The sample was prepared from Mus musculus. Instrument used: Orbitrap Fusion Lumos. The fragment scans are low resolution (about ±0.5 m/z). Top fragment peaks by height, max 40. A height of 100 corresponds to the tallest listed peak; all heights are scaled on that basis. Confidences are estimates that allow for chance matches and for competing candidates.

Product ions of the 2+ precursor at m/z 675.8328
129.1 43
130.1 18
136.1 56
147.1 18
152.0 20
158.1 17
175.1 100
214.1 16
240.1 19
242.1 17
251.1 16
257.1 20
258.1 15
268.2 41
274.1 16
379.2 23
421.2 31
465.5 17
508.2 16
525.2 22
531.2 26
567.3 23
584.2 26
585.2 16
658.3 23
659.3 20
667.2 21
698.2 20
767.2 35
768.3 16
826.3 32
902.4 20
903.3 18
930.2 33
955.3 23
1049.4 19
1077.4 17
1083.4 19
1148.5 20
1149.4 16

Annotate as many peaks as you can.
y1 175.1; immonium Y 136.1; b2 268.2; b6 767.2; b7 930.2; y6 826.3; y3 421.2; y4 584.2; y7 955.3; b3-NH3 379.2; b4 525.2; y2-NH3 257.1; y5 698.2; a9 1148.5; a2 240.1; a8 1049.4; y8 1083.4; b8 1077.4; b6 M+1 768.3; y2 274.1; b2-NH3 251.1; b4-NH3 508.2

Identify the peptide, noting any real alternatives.
(-nh3)-QRQEQNYFVR
Confidence: 0.99

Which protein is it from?
Perilipin-3 (Plin3, Q9DBG5), residues 233 to 242.

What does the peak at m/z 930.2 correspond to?
Peak at m/z 930.2, assigned b7: the first 7 residues (QRQEQNY), charge 1+.

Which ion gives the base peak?
The ion observed at m/z 175.1 is y1. It represents the last residue (R), charge 1+.